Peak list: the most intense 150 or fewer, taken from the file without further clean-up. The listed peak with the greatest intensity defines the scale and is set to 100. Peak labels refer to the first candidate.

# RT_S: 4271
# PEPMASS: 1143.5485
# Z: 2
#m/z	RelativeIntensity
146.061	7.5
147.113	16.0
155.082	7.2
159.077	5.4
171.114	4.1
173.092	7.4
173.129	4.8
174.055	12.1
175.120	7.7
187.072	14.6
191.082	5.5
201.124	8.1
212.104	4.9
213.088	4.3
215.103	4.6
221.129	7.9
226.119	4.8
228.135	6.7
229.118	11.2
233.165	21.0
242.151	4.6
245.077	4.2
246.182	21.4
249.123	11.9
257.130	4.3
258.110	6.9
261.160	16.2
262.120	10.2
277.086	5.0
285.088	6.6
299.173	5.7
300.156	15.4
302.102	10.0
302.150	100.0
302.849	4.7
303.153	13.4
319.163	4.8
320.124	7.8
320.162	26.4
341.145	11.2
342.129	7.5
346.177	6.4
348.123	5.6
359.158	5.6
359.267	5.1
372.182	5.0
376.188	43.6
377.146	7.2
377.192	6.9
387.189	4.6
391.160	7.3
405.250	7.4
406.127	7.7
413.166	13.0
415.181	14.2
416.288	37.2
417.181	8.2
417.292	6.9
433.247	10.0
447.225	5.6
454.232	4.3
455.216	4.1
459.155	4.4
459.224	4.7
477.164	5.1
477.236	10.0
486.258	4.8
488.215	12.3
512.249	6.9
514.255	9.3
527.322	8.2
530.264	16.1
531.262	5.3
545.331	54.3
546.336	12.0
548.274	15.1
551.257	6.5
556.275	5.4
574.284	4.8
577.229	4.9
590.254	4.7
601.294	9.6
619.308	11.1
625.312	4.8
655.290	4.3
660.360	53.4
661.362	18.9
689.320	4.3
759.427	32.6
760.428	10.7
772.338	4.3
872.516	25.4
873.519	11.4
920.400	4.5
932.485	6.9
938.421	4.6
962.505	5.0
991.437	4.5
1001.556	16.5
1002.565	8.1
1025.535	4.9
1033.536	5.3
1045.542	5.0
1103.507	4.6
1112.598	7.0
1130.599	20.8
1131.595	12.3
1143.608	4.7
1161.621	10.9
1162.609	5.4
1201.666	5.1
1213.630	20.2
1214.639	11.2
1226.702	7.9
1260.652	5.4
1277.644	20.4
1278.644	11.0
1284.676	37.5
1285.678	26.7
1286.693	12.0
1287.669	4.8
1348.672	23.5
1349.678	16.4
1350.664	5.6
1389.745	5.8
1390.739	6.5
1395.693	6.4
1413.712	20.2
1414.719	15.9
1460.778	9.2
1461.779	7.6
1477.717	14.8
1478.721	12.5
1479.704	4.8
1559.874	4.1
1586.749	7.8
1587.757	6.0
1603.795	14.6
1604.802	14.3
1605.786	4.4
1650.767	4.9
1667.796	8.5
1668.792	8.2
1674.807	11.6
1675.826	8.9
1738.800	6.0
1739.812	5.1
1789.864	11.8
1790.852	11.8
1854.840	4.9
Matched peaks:
b3-H2O 302.150
y5 545.331
y6 660.360
internal FLD 376.188
y12-CH4SO 1284.676
y4 416.288
y7 759.427
y12-CH4SO 13C 1285.678
b3 320.162
y8 872.516
y12 1348.672
y2 246.182
internal FL-CO 233.165
y10 1130.599
y11 1277.644
y13-CH4SO 1413.712
y11-CH4SO 1213.630
y6 13C 661.362
y9 1001.556
y12 13C 1349.678
internal FL 261.160
b5-H2O 530.264
y1 147.113
y13-CH4SO 13C 1414.719
internal LDA 300.156
b5 548.274
y13 1477.717
internal DA 187.072
y14-CH4SO 1603.795
y14-CH4SO 13C 1604.802
internal DEGL 415.181
b3-H2O 13C 303.153
y13 13C 1478.721
y10 13C 1131.595
y5 13C 546.336
y12-CH4SO 13C2 1286.693
internal TF 249.123
y16-CH4SO 1789.864
y16-CH4SO 13C 1790.852
y8 13C 873.519
internal LD 229.118
y11-CH4SO 13C 1214.639
b6 619.308
y11 13C 1278.644
y7 13C 760.428
internal AW(kyn) 262.120
internal DEG 302.102
b4 433.247
internal TFLD 477.236
b6-H2O 601.294
y14 1667.796
y14 13C 1668.792
y5-H2O 527.322
internal LD-CO 201.124
y9 13C 1002.565
internal TF-CO 221.129
internal W(kyn)E 320.124
internal M(ox)EE 406.127
b2 173.092
a4 405.250
internal AW(kyn)E 391.160
b2-H2O 155.082
internal DAW(kyn) 377.146
y10-H2O 1112.598
internal FLD 13C 377.192
y4 13C 417.292
internal EAM(ox) 348.123
internal FLDA 447.225
internal DA-CO 159.077
y3 359.267
internal EAM(ox)E 477.164
internal M(ox)E 277.086
y14-NH3 1650.767
b8 938.421
internal VD 215.103
internal DE 245.077
internal GL 171.114
Sequence: ATFLDAW(kyn)EAM(ox)EELVDEGLVK (90%)
Mods: oxidation to kynurenine on W7 and oxidation on M10
Chemical formula: C101H156N22O36S
Theoretical neutral mass: 2285.0773 Da
Observed mass: 2285.082 Da
Order not fixed by the main ion series: A1-T2

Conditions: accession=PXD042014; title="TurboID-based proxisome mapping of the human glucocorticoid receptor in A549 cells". The sample originates from Homo sapiens. The sample: strain: A549; material: cells; extract: streptavidin pull-down of biotinylated proteins. For digestion, trypsin was used. Acquisition details: instrument Q Exactive HF, fragmentation HCD.